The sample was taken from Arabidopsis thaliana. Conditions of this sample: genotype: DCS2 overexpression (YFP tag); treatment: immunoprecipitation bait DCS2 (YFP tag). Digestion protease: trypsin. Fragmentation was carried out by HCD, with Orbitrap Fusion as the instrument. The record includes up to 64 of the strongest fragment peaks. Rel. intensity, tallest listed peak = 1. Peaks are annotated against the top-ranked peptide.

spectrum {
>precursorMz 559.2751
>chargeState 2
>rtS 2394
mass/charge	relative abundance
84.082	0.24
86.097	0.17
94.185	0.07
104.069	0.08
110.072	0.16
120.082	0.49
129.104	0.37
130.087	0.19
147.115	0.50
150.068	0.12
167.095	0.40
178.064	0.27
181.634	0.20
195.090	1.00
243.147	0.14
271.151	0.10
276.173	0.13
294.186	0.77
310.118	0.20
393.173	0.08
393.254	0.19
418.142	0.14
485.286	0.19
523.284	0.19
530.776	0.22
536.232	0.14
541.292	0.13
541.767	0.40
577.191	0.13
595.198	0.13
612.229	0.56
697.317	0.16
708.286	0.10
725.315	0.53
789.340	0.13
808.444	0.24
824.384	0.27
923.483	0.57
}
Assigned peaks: {"147.12": "y1", "294.19": "y2", "393.25": "y3", "808.44": "y7", "923.48": "y8", "530.78": "y9^2", "195.09": "b2", "310.12": "b3", "612.23": "b6", "725.32": "b7", "824.38": "b8", "129.10": "y1-H2O", "130.09": "y1-NH3", "276.17": "y2-H2O", "595.20": "b6-NH3", "708.29": "b7-NH3", "167.10": "a2", "697.32": "a7", "418.14": "internal DNGM", "84.08": "imm(K-NH3)", "86.10": "imm(L/I)", "110.07": "imm(H)", "120.08": "imm(F)"}
Hits:
1. GHDNGMIVFK	99%
PTMs: none
Molecular formula: C49H76N14O14S
Share of listed intensity explained: 77%
Backbone bonds with an ion: 7 of 9
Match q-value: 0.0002
Measured neutral mass: 1116.536 Da
Specificity: one end was not made by the enzyme
Order taken from the database: N4-M6